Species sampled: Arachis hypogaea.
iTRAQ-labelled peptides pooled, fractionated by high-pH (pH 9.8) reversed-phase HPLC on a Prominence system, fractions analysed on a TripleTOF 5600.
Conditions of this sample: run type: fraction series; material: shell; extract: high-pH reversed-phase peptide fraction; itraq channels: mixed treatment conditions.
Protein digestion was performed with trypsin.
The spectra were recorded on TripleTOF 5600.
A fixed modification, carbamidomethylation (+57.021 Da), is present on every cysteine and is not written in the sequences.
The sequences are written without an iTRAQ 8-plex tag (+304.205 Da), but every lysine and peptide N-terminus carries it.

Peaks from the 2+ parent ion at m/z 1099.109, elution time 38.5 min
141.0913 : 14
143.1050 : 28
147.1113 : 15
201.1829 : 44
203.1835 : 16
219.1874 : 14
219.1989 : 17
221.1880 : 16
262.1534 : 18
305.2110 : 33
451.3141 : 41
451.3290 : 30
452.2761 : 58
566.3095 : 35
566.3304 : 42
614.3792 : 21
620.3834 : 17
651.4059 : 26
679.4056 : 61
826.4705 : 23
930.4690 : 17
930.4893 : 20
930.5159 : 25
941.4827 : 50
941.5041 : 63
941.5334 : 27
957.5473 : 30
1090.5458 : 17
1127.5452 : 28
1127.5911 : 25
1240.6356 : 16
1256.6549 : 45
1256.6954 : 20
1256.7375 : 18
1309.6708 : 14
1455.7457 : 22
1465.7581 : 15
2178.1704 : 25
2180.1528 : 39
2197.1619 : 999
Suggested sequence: FNLFDGEISQQYK (99%)
PTMs: only the fixed ones
Molecular formula: C87[13C]14H153N23[15N]2O29
Monoisotopic mass: 2196.1676 Da
Share of listed intensity explained: 72%
Bond coverage: 10 of 12
Peak assignments: intact tag = 305.2110, y1 = 451.3141, b1 = 452.2761, b2 = 566.3304, y2 = 614.3792, a3 = 651.4059, b3 = 679.4056, b4 = 826.4705, b5 = 941.5041, y5 = 957.5473, b7 = 1127.5452, b8 = 1240.6356, y8 = 1256.6954, b9-H2O = 1309.6708, b10 = 1455.7457, p = 2197.1619